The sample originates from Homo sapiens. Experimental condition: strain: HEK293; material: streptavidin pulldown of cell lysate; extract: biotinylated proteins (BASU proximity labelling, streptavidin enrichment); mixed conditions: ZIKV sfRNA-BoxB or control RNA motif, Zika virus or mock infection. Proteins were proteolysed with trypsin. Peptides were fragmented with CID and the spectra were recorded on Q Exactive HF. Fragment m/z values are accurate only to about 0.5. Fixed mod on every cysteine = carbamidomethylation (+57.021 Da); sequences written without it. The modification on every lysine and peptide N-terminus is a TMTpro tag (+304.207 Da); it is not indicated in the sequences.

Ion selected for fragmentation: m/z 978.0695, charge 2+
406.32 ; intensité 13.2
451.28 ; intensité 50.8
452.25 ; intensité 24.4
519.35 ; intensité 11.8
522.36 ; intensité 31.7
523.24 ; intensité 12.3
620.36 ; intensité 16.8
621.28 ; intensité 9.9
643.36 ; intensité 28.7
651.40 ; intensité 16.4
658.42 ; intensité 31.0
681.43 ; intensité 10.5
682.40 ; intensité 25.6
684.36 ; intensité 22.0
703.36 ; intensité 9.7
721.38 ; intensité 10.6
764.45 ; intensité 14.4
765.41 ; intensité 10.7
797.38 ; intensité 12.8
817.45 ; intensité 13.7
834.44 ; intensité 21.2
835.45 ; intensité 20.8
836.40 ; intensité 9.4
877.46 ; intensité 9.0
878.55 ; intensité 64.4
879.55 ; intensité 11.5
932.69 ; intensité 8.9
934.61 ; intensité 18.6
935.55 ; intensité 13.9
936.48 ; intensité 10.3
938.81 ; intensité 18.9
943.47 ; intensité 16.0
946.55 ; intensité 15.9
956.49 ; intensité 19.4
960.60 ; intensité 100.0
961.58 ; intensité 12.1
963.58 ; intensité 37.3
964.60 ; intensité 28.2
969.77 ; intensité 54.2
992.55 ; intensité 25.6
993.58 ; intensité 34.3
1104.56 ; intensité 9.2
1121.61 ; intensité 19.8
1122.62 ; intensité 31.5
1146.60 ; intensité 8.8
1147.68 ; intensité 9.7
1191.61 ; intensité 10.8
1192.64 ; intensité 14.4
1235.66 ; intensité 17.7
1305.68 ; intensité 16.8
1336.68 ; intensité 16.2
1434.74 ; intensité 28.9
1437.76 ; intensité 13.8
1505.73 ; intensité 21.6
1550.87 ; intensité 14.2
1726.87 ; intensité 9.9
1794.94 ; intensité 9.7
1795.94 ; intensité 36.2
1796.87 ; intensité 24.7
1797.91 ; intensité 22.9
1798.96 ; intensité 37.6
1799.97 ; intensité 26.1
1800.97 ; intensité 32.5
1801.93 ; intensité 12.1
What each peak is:
m/z 878.55: y5
m/z 451.28: y1
m/z 963.58: b6
m/z 522.36: y2
m/z 964.60: b6 iso1
m/z 992.55: y7
m/z 834.44: b5
m/z 1121.61: y8
m/z 620.36: b3
m/z 651.40: y3
m/z 764.45: y4
m/z 935.55: y6
m/z 406.32: b1
m/z 523.24: y2 iso1
m/z 519.35: b2
m/z 879.55: y5 iso1
m/z 1191.61: b9
m/z 721.38: b4
m/z 936.48: y6 iso1
m/z 703.36: b4-H2O
m/z 1104.56: y8-NH3
Best match: TLTTLEGGNLEAK, probability 0.99
Chemical formula: C73[13C]14H149N17[15N]4O28; Share of listed intensity explained: 32%; Cleavages seen: 12 of 12; Protein match: Lipocalin-1 (LCN1, P31025); Residues: 58-70; Taxon: Homo sapiens; Neutral mass: 1954.124 Da; Residues the ladder does not order: none